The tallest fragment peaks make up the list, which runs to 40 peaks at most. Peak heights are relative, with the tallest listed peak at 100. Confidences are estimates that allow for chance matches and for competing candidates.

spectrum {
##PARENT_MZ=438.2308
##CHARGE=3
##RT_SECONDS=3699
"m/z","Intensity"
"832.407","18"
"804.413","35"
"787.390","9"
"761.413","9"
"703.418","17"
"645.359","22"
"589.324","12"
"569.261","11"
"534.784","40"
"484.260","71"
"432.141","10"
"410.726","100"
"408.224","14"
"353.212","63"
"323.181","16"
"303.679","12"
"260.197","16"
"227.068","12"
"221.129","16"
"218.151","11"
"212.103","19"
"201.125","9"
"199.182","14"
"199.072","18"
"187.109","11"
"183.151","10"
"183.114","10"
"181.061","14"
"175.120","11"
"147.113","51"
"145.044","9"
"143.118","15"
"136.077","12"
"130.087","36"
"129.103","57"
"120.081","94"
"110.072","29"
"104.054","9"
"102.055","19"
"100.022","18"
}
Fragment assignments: 147.113 [y1 +K] | 645.359 [y6] | 323.181 [y6++] | 569.261 [b5] | 129.103 [y1-H2O] | 130.087 [y1-NH3] | 227.068 [b2-H2O] | 102.055 [a1]
Peptide: EDPNLVPSISNK
Probability correct: 90%
Precursor mass error: +2.7 ppm
Matched intensity: 23%
Bond coverage: 3 of 11
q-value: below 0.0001
Precursor neutral mass: 1311.671 Da
Order taken from the database: E1-L5, P7-N11

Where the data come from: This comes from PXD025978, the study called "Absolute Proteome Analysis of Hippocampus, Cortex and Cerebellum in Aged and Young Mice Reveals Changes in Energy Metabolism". The biological source of the sample is Mus musculus. Brain regions lysed in SDS; MED FASP digestion with LysC then trypsin without cysteine alkylation; LC-MS/MS on Q Exactive HF; MaxQuant analysis with total protein approach quantification. Recorded for this sample: strain: C57BL/10J; extract: SDS lysate, MED FASP LysC and trypsin digest. Proteins were digested with trypsin. How were the spectra acquired? On Q Exactive HF, using HCD.